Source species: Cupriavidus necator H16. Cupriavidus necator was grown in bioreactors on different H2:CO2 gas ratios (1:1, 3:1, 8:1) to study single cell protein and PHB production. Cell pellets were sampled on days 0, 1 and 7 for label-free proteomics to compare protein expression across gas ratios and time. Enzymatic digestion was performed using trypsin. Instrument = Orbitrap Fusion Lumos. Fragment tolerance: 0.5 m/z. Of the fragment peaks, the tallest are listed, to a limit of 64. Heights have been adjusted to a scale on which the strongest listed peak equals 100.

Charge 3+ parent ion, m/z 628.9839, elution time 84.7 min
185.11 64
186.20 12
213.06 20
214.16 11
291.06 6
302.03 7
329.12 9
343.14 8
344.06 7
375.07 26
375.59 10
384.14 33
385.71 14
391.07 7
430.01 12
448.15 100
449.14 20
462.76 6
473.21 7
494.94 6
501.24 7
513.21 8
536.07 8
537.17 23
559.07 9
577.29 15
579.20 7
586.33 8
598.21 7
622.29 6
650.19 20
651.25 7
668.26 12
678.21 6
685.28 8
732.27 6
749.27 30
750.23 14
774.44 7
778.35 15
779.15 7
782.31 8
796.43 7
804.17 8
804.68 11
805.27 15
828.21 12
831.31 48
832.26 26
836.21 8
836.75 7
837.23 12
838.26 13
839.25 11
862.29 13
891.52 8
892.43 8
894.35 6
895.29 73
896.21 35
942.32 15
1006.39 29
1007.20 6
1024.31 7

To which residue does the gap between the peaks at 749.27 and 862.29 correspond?
The residue mass of leucine or isoleucine (L/I) is 113.08, which matches the gap of 113.02.

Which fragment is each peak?
185.11 a2; 213.06 b2; 375.07 b6^2+; 391.07 y7^2+; 448.15 y4; 449.14 y4 13C; 559.07 y5-H2O; 577.29 y5; 732.27 b6-NH3; 749.27 b6; 750.23 b6 13C; 796.43 b15^2+; 837.23 y15^2+; 838.26 y8; 862.29 b7; 895.29 y9; 896.21 y9 13C

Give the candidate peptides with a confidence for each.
{"VIKNFM[Oxidation]IQGGGFEPGM[Oxidation]K": "99%"}

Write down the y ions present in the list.
y4, y5, y7, y8, y9 and y15.

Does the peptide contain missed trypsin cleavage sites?
The sequence shows 1: after K3.

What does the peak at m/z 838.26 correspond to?
The peak at m/z 838.26 belongs to y8, i.e. the last 8 residues (GGFEPGMK), charge 1+.